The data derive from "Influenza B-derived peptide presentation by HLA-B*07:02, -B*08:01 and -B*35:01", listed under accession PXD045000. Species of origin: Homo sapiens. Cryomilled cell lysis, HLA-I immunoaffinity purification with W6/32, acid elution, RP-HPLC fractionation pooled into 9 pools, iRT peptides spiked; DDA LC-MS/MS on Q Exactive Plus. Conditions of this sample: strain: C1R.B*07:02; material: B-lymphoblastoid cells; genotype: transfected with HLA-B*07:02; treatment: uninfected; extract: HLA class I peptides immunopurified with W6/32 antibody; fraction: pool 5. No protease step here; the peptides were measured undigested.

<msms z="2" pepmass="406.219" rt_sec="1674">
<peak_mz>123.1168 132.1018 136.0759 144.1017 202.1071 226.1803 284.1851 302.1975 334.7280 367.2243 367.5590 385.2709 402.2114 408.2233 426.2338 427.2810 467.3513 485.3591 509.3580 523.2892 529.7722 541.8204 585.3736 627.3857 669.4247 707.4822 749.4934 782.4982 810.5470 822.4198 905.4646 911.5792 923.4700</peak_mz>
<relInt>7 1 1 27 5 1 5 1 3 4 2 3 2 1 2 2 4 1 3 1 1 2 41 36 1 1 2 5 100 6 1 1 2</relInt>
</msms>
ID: APASVPAQA
Confidence in the match: 90%
Mods: none
Calculated mass: 810.4236 Da
Share of listed intensity explained: 2%
Bonds covered: 2 of 8
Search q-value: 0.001
Ion assignments: 426.2338 [b5], 523.2892 [b6], 408.2233 [b5-H2O]